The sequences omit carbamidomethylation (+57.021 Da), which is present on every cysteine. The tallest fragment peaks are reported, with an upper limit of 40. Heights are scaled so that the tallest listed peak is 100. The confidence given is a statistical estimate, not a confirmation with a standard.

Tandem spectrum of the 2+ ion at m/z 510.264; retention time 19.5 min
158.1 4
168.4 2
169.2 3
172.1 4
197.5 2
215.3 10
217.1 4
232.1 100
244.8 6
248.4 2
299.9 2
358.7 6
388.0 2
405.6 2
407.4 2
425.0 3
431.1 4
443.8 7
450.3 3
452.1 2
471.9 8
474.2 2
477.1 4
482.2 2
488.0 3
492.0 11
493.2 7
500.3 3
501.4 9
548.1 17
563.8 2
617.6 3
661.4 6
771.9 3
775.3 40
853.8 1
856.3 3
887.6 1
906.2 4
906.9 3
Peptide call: IMNLANDTK, 0.99
Elemental formula: C42H74N12O15S
Calculated mass: 1018.5117 Da
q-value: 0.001
Species: Trichococcus patagoniensis
Ion assignments:
217.1 a2
471.9 b4
477.1 y4
501.4 prec-H2O++
548.1 y5
775.3 y7
856.3 b8-NH3
906.2 y8

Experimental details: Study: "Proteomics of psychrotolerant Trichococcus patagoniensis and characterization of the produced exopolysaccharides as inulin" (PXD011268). The sample comes from Trichococcus patagoniensis. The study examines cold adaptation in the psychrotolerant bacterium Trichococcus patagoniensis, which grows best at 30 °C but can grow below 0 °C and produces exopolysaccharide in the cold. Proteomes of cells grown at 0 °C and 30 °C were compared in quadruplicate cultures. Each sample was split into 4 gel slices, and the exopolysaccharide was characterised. Sample conditions: strain: DSM 18806T; material: cells; treatment: growth at 0 °C; extract: French press lysate, in-gel tryptic digest; fraction: gel slice a. enzyme=trypsin. Acquisition: CID on LTQ Orbitrap. Fragments were measured at unit resolution, so match them within 0.5 m/z.